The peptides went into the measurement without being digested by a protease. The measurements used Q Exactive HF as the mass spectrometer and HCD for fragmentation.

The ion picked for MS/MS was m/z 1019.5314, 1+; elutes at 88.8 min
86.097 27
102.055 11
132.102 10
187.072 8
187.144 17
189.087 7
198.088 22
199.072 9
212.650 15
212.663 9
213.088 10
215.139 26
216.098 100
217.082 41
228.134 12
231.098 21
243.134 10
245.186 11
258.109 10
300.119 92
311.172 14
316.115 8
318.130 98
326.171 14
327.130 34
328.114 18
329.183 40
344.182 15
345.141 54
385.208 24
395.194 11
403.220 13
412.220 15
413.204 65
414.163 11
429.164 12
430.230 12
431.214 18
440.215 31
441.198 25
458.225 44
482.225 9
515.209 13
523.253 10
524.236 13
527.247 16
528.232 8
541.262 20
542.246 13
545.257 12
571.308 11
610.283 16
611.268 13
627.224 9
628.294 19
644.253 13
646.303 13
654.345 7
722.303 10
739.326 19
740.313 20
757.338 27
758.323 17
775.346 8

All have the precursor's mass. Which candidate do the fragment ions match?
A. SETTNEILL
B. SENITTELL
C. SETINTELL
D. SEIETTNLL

C, i.e. SETINTELL.

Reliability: confident
What each peak is:
mz,ion
86.097,imm(L/I)
102.055,imm(E)
132.102,y1
189.087,a2
217.082,b2
245.186,y2
311.172,int(TIN-H2O)
318.130,b3
326.171,int(ETI-H2O)
327.130,int(NTE-H2O)
329.183,int(TIN)
344.182,int(ETI)
345.141,int(NTE)
403.220,a4
413.204,b4-H2O
430.230,int(TINT)
431.214,b4
458.225,int(ETIN)
527.247,b5-H2O
528.232,b5-NH3
545.257,b5
571.308,y5-H2O
628.294,b6-H2O
646.303,b6
757.338,b7-H2O
758.323,b7-NH3
775.346,b7